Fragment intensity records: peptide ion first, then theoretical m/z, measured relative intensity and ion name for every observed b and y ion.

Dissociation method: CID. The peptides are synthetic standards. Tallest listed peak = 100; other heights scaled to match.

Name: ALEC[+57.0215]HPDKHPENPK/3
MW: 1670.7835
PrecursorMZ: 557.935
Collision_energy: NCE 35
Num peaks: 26
185.128 12 b2
244.166 5 y2
292.656 7 y5++
314.171 3 b3
358.208 6 y3
361.185 41 y6++
425.233 58 y7++
474.202 4 b4
476.221 2 b8++
487.251 4 y4
531.272 23 y9++
544.751 15 b9++
584.304 89 y5
599.802 16 y10++
611.261 16 b5
657.798 3 b11++
679.817 51 y11++
714.820 22 b12++
721.363 18 y6
744.338 100 y12++
763.346 7 b13++
800.880 9 y13++
823.340 56 b7
849.458 4 y7
951.435 15 b8
1061.537 5 y9

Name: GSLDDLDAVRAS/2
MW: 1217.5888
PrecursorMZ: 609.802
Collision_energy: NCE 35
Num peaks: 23
177.087 2 y2
258.145 3 b3
333.188 100 y3
373.172 8 b4
432.257 24 y4
481.233 1 y9++
488.199 9 b5
503.294 26 y5
521.762 48 b10++
537.775 10 y10++
557.280 48 b11++
581.291 12 y11++
601.283 5 b6
618.321 45 y6
716.310 13 b7
731.405 16 y7
787.347 16 b8
846.432 16 y8
886.415 80 b9
961.458 16 y9
1042.516 31 b10
1074.543 1 y10
1113.553 2 b11

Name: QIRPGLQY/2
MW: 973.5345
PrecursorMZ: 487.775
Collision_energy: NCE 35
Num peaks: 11
182.081 41 y1
242.150 9 b2
310.140 18 y2
397.238 100 b7++
398.251 23 b3
423.224 14 y3
552.325 14 b5
577.298 32 y5
665.409 32 b6
733.399 9 y6
793.468 32 b7

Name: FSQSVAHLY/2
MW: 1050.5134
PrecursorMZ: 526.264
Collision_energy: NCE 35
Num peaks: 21
182.081 49 y1
235.108 17 b2
295.165 35 y2
301.668 4 y5++
345.184 21 y6++
363.166 25 b3
379.185 7 b7++
409.214 33 y7++
432.224 24 y3
435.727 51 b8++
450.198 8 b4
452.730 24 y8++
503.261 100 y4
549.267 16 b5
602.330 21 y5
620.304 4 b6
689.362 63 y6
757.363 29 b7
817.420 28 y7
870.447 60 b8
904.452 14 y8

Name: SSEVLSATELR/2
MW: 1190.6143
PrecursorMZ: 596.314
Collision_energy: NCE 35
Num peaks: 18
175.071 3 b2
288.203 9 y2
304.114 10 b3
338.685 2 y6++
403.182 26 b4
417.246 16 y3
516.266 42 b5
518.293 36 y4
552.798 2 y10++
589.330 29 y5
603.298 4 b6
674.336 13 b7
676.362 100 y6
775.383 7 b8
789.446 59 y7
888.515 14 y8
904.426 5 b9
1017.510 10 b10

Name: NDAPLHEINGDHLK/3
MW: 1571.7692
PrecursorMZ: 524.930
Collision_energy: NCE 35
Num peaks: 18
230.077 13 b2
301.114 9 b3
342.177 2 y6++
397.256 2 y3
398.167 2 b4
445.722 3 b8++
502.743 2 b9++
512.283 1 y4
531.254 2 b10++
569.304 4 y5
588.312 4 y10++
636.838 86 y11++
648.310 4 b6
672.357 100 y12++
683.347 11 y6
713.839 1 b13++
729.870 18 y13++
796.431 1 y7

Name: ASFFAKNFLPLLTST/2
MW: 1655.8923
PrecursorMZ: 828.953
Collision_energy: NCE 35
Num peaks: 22
308.145 1 y3
421.229 2 y4
524.250 2 b5
562.300 3 b10++
618.842 9 b11++
631.366 77 y6
652.345 3 b6
675.384 16 b12++
725.908 24 b13++
744.450 10 y7
766.388 2 b7
769.424 5 b14++
913.457 11 b8
1005.562 3 y9
1026.541 100 b9
1123.594 1 b10
1133.656 2 y10
1204.694 2 y11
1236.678 8 b11
1349.762 13 b12
1351.762 1 y12
1450.809 2 b13

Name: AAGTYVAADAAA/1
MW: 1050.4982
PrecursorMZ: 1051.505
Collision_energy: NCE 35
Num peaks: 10
489.230 2 y6
563.282 5 b6
588.299 5 y7
634.320 8 b7
705.357 13 b8
751.362 2 y8
820.384 29 b9
891.421 60 b10
909.431 4 y10
962.458 100 b11